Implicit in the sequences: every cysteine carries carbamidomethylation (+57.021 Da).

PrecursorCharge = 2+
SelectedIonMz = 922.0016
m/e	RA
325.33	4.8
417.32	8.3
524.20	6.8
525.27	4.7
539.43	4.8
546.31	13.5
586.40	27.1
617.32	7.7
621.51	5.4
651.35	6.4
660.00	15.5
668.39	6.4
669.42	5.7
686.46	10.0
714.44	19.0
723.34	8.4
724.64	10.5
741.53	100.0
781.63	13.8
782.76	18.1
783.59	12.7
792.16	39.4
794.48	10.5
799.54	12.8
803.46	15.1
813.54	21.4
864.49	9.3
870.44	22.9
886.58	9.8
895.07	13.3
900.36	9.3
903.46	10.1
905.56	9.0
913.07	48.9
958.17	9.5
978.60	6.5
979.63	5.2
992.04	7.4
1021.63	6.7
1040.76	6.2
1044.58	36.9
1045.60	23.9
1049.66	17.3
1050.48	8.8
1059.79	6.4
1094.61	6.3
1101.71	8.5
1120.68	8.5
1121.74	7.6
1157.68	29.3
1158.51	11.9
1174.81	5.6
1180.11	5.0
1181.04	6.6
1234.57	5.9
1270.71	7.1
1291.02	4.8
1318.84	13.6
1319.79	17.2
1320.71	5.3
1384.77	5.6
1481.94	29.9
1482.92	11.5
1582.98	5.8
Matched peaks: y3+ at 417.32, y4+ at 546.31, y5+ at 617.32, b6-H2O+ at 668.39, b6+ at 686.46, y13++ at 741.53, b7-H2O+ at 781.63, y14++ at 792.16, b7+ at 799.54, y7+ at 803.46, parent-H2O++ at 913.07, b9+ at 1040.76, y9+ at 1044.58, y9+ isotope at 1045.60, y10+ at 1157.68, y10+ isotope at 1158.51, y11+ at 1270.71, y12+ at 1384.77, y13+ at 1481.94, y13+ isotope at 1482.92, y14+ at 1582.98
Plausible peptides: {"IFTPNLLQIS(fo)AAELER": "good"}
PTMs: formylation on S10; Theoretical neutral mass: 1841.9887 Da; Matched intensity: 51%; Cleavages seen: 10 of 15; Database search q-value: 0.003; Protein: SWI/SNF chromatin-remodeling complex subunit SNF5 (SNF5, P18480); Residues: 647-662; Organism: Saccharomyces cerevisiae; Order taken from the database: I1-F2, Q8-I9, S10-A11, L14-R16

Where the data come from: The sample is from Saccharomyces cerevisiae. The sample: material: Snf2-GFP affinity purification; extract: GFP nanobody pull-down, in-gel trypsin digest. Proteins were subjected to digestion with trypsin. Acquisition was done on Orbitrap Fusion. Fragment m/z values are accurate only to about 0.5.